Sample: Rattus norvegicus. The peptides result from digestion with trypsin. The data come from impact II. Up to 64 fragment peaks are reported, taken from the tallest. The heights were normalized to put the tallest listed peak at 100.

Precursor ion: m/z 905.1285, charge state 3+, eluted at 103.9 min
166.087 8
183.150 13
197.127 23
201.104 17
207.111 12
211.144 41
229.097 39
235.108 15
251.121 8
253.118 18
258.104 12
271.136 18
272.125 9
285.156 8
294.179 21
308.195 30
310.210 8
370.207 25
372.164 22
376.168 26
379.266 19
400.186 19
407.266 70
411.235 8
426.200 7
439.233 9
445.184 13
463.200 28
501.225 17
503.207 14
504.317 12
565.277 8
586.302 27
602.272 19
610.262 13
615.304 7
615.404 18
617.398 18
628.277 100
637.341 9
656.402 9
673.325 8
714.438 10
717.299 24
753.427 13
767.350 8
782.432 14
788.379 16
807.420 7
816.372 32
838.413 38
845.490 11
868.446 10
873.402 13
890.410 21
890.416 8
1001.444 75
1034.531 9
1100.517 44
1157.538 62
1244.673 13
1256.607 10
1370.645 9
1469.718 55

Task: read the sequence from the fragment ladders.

With a charge of 3+, the precursor at m/z 905.1285 amounts to 2712.364 Da as a neutral molecule.

y ladder from the C-terminus, baseline water + proton = 19.018:
y1 166.087: +147.069 = F
y2 253.118: +87.031 = S
y3 400.186: +147.068 = F
y5 628.277: +228.091 = a gap that fits M + P, or N + N (order open)
y7 838.413: +210.136 = a gap that fits L/I + P (order open)
y9 1034.531: +196.118 = a gap that fits P + V (order open)
y11 1244.673: +210.142 = a gap that fits L/I + P (order open)
Beyond the last y ion, up to the whole peptide (MH+): 1468.70 = an unresolved gap

b series | from N-terminus | start H+ (1.007):
b2 235.108: +234.101 = a gap that fits A + Y, or F + S, or H + P (order open)
b3 372.164: +137.056 = H
b4 503.207: +131.043 = M
b5 602.272: +99.065 = V
b6 717.299: +115.027 = D
b7 816.372: +99.073 = V
b8 873.402: +57.030 = G
b9 1001.444: +128.042 = Q
b10 1100.517: +99.073 = V
b11 1157.538: +57.021 = G
b12 1256.607: +99.069 = V
b13 1370.645: +114.038 = N
b14 1469.718: +99.073 = V

Result: {234.101}HMVDVGQVGVNV{210.142}{196.118}{210.136}{228.091}FSF, incomplete where a mass is shown.

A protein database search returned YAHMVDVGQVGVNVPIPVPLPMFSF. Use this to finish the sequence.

234.101 Da is YA, whose residues add up to 234.100.
210.142 Da is PI, whose residues add up to 210.137.
196.118 Da is PV, whose residues add up to 196.121.
210.136 Da is PL, whose residues add up to 210.137.
228.091 Da is PM, whose residues add up to 228.093.
Its calculated mass is 2712.381 Da, and the precursor gives 2712.364.

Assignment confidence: 99%
Assignments: y1 = 166.087 | internal-PI-CO = 183.150 | internal-VP = 197.127 | a2 = 207.111 | internal-PI = 211.144 | b2 = 235.108 | y2 = 253.118 | internal-DVG = 272.125 | internal-VGQ = 285.156 | internal-PVP = 294.179 | internal-PIP = 308.195 | internal-VPI = 310.210 | internal-VGVN = 370.207 | b3 = 372.164 | internal-PMF = 376.168 | y3 = 400.186 | internal-VPIP = 407.266 | internal-PLPM = 439.233 | internal-PMFS = 463.200 | b9++ = 501.225 | b4 = 503.207 | internal-PIPVP = 504.317 | internal-PLPMF = 586.302 | b5 = 602.272 | y5-H2O = 610.262 | internal-PIPVPL = 617.398 | y5 = 628.277 | b6 = 717.299 | a7 = 788.379 | b7 = 816.372 | y7 = 838.413 | b8 = 873.402 | b9 = 1001.444 | y9 = 1034.531 | b10 = 1100.517 | b11 = 1157.538 | y11 = 1244.673 | b12 = 1256.607 | b13 = 1370.645 | b14 = 1469.718